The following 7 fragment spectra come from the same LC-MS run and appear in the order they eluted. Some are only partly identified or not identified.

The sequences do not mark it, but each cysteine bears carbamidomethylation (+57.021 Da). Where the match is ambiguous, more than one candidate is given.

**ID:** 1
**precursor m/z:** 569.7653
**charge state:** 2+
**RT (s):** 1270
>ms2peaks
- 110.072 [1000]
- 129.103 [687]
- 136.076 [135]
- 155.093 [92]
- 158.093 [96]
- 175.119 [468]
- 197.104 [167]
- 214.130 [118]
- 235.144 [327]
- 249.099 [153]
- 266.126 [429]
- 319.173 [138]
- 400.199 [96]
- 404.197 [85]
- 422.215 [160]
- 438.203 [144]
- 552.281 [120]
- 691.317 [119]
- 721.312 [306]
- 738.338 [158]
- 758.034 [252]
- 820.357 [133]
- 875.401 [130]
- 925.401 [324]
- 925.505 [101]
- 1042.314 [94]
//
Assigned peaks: y1-NH3 (158.093), y1 (175.119), b2-NH3 (197.104), b2 (214.130), y3 (319.173), b7 (691.317), y7 (721.312), b8 (820.357), y9 (925.401)
Ranked matches:
  GRGFGSEEGSR (secure)

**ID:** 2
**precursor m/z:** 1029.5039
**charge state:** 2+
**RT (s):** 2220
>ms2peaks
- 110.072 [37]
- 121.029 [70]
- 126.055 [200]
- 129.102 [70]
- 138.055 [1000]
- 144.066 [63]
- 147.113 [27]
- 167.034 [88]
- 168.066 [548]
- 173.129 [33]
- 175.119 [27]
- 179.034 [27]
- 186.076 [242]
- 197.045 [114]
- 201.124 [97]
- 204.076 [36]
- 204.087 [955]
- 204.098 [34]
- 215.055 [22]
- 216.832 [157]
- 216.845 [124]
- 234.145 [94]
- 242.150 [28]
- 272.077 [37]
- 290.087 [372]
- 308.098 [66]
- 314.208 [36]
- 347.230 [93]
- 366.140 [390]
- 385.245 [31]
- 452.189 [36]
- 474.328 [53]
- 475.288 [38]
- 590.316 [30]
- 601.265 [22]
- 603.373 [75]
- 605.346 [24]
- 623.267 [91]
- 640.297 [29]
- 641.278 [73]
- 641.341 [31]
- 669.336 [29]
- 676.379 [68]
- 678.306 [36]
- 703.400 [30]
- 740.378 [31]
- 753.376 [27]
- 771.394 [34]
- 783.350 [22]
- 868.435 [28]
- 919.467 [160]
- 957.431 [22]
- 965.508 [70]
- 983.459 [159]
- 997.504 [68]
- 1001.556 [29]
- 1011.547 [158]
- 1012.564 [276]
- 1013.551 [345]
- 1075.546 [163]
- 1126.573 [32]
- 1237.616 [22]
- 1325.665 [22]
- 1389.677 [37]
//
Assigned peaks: Imm-H (110.072), y1-H2O (129.102), y1 (147.113), a2 (173.129), b2 (201.124), y2 (234.145), b3 (314.208), y3 (347.230), b4 (385.245), y4 (475.288), y5 (590.316), b6-CH4SO (605.346), a6 (641.341), b6 (669.336), b7-CH4SO (676.379), b12^2 (678.306), y6 (703.400), b7 (740.378), b8 (868.435), b9-CH4SO (919.467), b9 (983.459), parent-CH4SO^2 (997.504), y9-CH4SO (1011.547), y9 (1075.546), y10-CH4SO (1126.573), y12-CH4SO (1325.665), y12 (1389.677)
Ranked matches:
  SILAM(ox)HAQDPQM(ox)LDQLSK (probable)

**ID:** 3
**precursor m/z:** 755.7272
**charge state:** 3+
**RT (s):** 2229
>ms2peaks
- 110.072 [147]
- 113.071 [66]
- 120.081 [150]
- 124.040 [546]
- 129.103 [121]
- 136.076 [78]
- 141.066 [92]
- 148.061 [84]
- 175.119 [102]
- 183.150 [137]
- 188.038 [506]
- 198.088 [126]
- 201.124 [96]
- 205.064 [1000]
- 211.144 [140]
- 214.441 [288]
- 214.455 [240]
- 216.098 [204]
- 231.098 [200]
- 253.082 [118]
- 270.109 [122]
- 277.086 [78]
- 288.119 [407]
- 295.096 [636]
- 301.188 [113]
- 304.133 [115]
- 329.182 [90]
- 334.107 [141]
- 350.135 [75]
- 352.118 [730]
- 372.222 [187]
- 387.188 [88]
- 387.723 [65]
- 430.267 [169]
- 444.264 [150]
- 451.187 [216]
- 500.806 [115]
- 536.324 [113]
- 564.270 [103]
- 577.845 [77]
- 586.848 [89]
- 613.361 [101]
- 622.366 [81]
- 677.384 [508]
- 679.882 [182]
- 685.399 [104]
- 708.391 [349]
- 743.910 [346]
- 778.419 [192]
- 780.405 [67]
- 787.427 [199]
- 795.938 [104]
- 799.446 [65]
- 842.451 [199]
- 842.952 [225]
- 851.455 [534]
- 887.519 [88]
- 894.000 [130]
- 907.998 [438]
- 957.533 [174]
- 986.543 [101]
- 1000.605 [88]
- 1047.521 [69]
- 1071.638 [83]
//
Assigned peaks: Imm-H (110.072), y1 (148.061), internal PI-CO (183.150), internal SQ-H2O (198.088), internal GM(ox) (205.064), internal PI (211.144), internal SQ (216.098), y2-CH4SO (231.098), y2-H2O (277.086), y3-CH4SO (288.119), y2 (295.096), internal VGM(ox) (304.133), internal SQL (329.182), y3-H2O (334.107), y3 (352.118), y4-CH4SO (387.188), b7^2 (387.723), b8^2 (444.264), y4 (451.187), b9^2 (500.806), b10^2 (536.324), y5 (564.270), b11-H2O^2 (577.845), b11^2 (586.848), b12-H2O^2 (613.361), b12^2 (622.366), b6 (677.384), b13^2 (679.882), b14^2 (708.391), b15^2 (743.910), b16-H2O^2 (778.419), b16^2 (787.427), b17-H2O^2 (842.451), b17-H2O^2 13C (842.952), b17^2 (851.455), b8 (887.519), b18^2 (907.998), b19^2 (957.533), b9 (1000.605), b10 (1071.638)
Ranked matches:
  SKRPAHPILATADGASQLVGM(ox)E (secure)

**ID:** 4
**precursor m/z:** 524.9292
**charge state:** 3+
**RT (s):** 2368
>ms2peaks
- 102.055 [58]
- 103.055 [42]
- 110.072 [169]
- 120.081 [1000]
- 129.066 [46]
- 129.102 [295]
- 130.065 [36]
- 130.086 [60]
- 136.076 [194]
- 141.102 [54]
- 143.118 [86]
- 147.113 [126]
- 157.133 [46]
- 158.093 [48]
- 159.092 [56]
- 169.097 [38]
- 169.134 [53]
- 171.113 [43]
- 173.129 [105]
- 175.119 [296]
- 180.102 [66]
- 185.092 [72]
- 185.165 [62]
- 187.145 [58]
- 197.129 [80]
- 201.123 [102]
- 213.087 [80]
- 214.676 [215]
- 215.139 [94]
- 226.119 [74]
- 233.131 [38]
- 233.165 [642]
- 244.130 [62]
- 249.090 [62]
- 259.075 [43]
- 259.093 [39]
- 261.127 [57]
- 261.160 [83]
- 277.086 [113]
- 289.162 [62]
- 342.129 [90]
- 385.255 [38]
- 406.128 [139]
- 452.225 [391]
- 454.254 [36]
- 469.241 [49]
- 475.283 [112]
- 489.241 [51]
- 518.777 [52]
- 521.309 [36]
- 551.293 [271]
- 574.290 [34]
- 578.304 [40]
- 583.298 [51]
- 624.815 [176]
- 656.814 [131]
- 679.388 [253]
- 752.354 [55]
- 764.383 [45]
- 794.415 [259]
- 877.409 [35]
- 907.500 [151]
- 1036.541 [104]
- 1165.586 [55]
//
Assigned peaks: Imm-E (102.055), Imm-F (120.081), Imm-Y (136.076), y1-NH3 (158.093), y1 (175.119), internal IM(ox)-CO (233.131), a2 (233.165), internal DK (244.130), internal M(ox)E-CO (249.090), internal M(ox)E-H2O (259.075), internal EE (259.093), internal IM(ox) (261.127), b2 (261.160), internal M(ox)E (277.086), y2 (289.162), internal M(ox)EE (406.128), y3 (452.225), y7^2 (454.254), y8^2 (518.777), y4 (551.293), y9-H2O^2 (574.290), y9^2 (583.298), y10-CH4SO^2 (624.815), y10^2 (656.814), y5 (679.388), y6 (794.415), y7 (907.500), y8 (1036.541), y9 (1165.586)
Ranked matches:
  FIM(ox)EELDKVYNR (secure)

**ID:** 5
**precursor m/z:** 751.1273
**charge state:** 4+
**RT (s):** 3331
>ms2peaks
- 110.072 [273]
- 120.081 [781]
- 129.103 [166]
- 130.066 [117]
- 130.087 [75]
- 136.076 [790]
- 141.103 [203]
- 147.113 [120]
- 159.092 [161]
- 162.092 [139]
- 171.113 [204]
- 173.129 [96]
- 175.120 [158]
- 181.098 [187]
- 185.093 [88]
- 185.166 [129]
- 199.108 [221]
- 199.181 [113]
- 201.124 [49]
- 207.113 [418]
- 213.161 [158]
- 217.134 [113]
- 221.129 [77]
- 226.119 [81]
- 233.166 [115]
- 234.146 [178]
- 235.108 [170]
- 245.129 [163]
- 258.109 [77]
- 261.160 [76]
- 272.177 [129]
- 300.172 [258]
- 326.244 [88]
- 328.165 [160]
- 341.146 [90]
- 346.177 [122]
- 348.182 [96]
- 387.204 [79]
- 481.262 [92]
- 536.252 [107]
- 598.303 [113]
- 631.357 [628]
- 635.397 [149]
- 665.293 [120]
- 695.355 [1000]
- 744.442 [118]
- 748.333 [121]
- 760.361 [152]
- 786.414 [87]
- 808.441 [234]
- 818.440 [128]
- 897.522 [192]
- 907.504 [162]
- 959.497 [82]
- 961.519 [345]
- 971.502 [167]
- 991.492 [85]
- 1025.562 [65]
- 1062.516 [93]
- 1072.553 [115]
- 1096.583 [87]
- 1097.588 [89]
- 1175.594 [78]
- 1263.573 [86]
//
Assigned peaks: Imm-H (110.072), Imm-F (120.081), y1-H2O (129.103), y1-NH3 (130.087), y1 (147.113), Imm-W (159.092), a2 (207.113), y2 (234.146), b2 (235.108), internal PTF-H2O (328.165), internal PTF (346.177), y8^2 (481.262), y8-CH4SO (897.522), y18-CH4SO^2 (959.497), y8 (961.519), y18^2 (991.492)
Ranked matches:
  FSPTFINNVISHTGTEHSAPAWM(ox)LLSK (uncertain)
Probably mixed in: IWSEPFYQETYLPYM(ox)IR/3 at m/z 751.36, with y1 (175.120), b2 (300.172), b3 (387.204), y4 (598.303), y5 (695.355), y6 (808.441), y7 (971.502), y8 (1072.553)

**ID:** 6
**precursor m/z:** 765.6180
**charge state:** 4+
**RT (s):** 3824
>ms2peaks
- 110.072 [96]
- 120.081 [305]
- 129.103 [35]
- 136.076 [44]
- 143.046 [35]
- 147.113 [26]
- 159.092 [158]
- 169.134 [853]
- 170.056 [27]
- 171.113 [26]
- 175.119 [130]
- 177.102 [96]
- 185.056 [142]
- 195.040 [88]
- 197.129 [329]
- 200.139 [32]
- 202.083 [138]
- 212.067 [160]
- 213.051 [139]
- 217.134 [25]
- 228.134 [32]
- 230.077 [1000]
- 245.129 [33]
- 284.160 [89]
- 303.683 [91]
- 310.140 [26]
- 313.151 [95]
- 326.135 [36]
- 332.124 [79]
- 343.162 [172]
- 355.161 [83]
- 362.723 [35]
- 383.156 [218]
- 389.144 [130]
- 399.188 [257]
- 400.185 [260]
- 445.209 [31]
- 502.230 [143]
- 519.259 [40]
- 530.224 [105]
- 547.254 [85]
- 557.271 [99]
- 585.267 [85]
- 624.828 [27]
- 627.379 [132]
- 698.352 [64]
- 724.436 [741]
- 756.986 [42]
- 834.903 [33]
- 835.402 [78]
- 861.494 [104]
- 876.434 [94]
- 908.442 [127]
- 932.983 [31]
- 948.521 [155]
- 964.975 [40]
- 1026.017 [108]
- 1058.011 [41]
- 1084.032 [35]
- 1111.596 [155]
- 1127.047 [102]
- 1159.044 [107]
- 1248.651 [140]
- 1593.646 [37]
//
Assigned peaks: Imm-H (110.072), Imm-F (120.081), Imm-Y (136.076), Imm-W (159.092), internal PV-CO (169.134), internal LG (171.113), y1 (175.119), internal PV (197.129), internal NL-CO (200.139), a2 (202.083), b2-H2O (212.067), b2-NH3 (213.051), internal FP-CO (217.134), internal NL (228.134), b2 (230.077), internal FP (245.129), internal PVS (284.160), b3-NH3 (326.135), b3 (343.162), y6^2 (362.723), b4-NH3 (383.156), internal SDW (389.144), internal PVSD (399.188), b4 (400.185), internal SDWL (502.230), a5 (519.259), b5-NH3 (530.224), b5 (547.254), internal PVSDW (585.267), y10^2 (624.828), y5 (627.379), internal PVSDWL (698.352), y6 (724.436), y13^2 (834.903), y7 (861.494), y14-CH4SO^2 (876.434), y14^2 (908.442), y15-CH4SO^2 (932.983), y8 (948.521), y15^2 (964.975), y16-CH4SO^2 (1026.017), y16^2 (1058.011), y9 (1111.596), y18-CH4SO^2 (1127.047), y18^2 (1159.044), y10 (1248.651)
Ranked matches:
  DNLGFPVSDWLFSM(ox)WHYSHPPLLER (secure)

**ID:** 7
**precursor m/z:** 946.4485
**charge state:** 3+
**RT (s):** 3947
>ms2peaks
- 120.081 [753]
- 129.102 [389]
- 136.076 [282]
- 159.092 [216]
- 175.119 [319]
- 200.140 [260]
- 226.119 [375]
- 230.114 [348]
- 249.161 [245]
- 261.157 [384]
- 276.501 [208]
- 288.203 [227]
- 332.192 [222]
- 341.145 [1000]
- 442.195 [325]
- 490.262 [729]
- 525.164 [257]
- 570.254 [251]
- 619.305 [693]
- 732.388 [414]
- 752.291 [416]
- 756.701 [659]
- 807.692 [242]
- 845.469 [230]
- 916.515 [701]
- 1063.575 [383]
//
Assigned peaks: Imm-F (120.081), y1-H2O (129.102), a2 (200.140), internal PQ (226.119), internal QT (230.114), y2 (261.157), y3 (332.192), internal DPQ (341.145), internal DPQT (442.195), y5 (490.262), internal M(ox)DFD (525.164), internal PQTDQ (570.254), y6 (619.305), y7 (732.388), b6 (752.291), y8 (845.469), y9 (916.515), y10 (1063.575)
Ranked matches:
  NLM(ox)DFDPQTDQPDQLFALLESAANK (probable)

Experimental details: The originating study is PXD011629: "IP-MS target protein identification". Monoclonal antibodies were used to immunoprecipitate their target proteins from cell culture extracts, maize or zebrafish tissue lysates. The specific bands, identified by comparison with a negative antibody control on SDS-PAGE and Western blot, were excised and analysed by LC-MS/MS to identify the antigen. Recorded for this sample: material: SDS-PAGE gel band of immunoprecipitate; treatment: immunoprecipitation with monoclonal antibody; extract: antibody pull-down, in-gel digest. The sample was digested using trypsin. Fragmentation method: HCD.